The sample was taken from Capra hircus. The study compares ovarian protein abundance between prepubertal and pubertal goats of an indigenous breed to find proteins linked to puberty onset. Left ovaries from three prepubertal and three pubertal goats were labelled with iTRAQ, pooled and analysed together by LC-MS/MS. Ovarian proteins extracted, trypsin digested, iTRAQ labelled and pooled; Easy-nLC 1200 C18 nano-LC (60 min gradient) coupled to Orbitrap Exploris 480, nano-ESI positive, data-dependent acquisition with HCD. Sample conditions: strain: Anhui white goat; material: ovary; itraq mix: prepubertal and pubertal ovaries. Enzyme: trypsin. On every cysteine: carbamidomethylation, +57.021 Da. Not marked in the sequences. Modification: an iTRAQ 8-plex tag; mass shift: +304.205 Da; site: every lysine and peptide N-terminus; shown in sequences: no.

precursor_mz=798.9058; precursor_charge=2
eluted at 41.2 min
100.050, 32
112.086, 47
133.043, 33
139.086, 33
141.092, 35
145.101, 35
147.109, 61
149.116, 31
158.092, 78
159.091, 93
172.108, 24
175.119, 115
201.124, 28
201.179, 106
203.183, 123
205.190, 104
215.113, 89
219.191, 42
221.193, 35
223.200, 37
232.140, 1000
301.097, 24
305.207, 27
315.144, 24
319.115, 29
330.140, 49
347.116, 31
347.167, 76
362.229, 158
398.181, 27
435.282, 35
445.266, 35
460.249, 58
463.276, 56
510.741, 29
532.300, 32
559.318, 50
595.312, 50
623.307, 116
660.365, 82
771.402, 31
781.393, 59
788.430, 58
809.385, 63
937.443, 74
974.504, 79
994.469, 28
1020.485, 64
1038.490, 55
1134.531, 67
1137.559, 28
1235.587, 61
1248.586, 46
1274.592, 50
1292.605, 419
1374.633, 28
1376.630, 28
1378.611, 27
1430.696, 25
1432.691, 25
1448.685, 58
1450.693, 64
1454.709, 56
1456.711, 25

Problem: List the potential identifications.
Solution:
- GTCWQTVIDGR (prob. 0.99)

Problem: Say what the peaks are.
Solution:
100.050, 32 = ?
112.086, 47 = Imm-R-NH3
133.043, 33 = Imm-C(cam)
139.086, 33 = ?
141.092, 35 = ?
145.101, 35 = ?
147.109, 61 = ?
149.116, 31 = ?
158.092, 78 = y1-NH3
159.091, 93 = Imm-W
172.108, 24 = ?
175.119, 115 = y1
201.124, 28 = int TV
201.179, 106 = ?
203.183, 123 = ?
205.190, 104 = ?
215.113, 89 = y2-NH3
219.191, 42 = ?
221.193, 35 = ?
223.200, 37 = ?
232.140, 1000 = y2
301.097, 24 = ?
305.207, 27 = ?
315.144, 24 = int WQ
319.115, 29 = ?
330.140, 49 = y3-NH3
347.116, 31 = int CW
347.167, 76 = y3
362.229, 158 = b1
398.181, 27 = ?
435.282, 35 = a2
445.266, 35 = b2-H2O
460.249, 58 = y4
463.276, 56 = b2
510.741, 29 = ?
532.300, 32 = ?
559.318, 50 = y5
595.312, 50 = a3
623.307, 116 = b3
660.365, 82 = y6
771.402, 31 = y7-NH3
781.393, 59 = a4
788.430, 58 = y7
809.385, 63 = b4
937.443, 74 = b5
974.504, 79 = y8
994.469, 28 = ?
1020.485, 64 = b6-H2O
1038.490, 55 = b6
1134.531, 67 = y9
1137.559, 28 = b7
1235.587, 61 = y10
1248.586, 46 = ?
1274.592, 50 = ?
1292.605, 419 = ?
1374.633, 28 = ?
1376.630, 28 = ?
1378.611, 27 = ?
1430.696, 25 = ?
1432.691, 25 = ?
1448.685, 58 = ?
1450.693, 64 = ?
1454.709, 56 = ?
1456.711, 25 = ?

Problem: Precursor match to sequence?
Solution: Expected m/z 798.9089; deviation -3.9 ppm.

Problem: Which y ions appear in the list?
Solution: y1, y2, y3, y4, y5, y6, y7, y8, y9 and y10.